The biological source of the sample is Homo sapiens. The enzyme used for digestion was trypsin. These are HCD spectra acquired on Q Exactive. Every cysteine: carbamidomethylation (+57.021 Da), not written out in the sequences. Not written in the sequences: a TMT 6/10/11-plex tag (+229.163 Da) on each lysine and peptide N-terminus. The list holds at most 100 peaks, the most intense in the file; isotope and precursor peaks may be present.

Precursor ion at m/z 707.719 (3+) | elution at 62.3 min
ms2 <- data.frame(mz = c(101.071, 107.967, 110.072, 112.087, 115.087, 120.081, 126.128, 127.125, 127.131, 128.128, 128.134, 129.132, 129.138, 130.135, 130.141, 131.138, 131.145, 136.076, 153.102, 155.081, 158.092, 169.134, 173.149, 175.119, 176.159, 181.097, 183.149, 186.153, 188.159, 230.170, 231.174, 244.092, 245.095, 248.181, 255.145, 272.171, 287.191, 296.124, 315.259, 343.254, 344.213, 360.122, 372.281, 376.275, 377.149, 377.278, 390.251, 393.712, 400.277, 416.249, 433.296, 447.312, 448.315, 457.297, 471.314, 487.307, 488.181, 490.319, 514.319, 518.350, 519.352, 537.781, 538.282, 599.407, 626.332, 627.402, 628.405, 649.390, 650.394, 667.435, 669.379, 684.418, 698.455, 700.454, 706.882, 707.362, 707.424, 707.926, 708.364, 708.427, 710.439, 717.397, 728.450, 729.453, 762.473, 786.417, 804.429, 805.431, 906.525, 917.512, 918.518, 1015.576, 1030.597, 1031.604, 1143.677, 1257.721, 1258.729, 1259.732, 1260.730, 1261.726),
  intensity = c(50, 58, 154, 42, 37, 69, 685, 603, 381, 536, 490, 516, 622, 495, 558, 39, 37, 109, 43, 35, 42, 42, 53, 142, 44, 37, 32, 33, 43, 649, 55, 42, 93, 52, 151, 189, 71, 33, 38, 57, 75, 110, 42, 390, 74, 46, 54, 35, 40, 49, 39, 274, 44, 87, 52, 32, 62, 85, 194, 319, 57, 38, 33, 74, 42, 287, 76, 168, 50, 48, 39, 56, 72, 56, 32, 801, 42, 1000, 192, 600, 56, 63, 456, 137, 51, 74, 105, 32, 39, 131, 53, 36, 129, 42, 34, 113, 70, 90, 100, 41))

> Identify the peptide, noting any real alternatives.
NLGLTPM[Oxidation]DQGSLMAAK, probability 99%

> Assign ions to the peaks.
101.071 imm(Q), 126.128 reporter ion, 127.125 reporter ion, 127.131 reporter ion, 128.128 reporter ion, 128.134 reporter ion, 129.132 reporter ion, 129.138 reporter ion, 130.135 reporter ion, 130.141 reporter ion, 131.138 reporter ion, 131.145 reporter ion, 230.170 tag ion, 231.174 tag ion isotope, 344.213 b1, 360.122 internal PM[Oxidation]D, 376.275 y1, 377.278 y1 isotope, 416.249 y6-H2O++, 447.312 y2, 448.315 y2 isotope, 457.297 b2, 488.181 internal PM[Oxidation]DQ, 514.319 b3, 518.350 y3, 519.352 y3 isotope, 599.407 a4, 627.402 b4, 628.405 b4 isotope, 649.390 y4, 650.394 y4 isotope, 700.454 a5, 710.439 b5-H2O, 728.450 b5, 729.453 b5 isotope, 762.473 y5, 906.525 y7

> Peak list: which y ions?
y1, y2, y3, y4, y5 and y7.

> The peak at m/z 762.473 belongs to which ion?
It is y5 at m/z 762.473: the last 5 residues (LMAAK), charge 1+.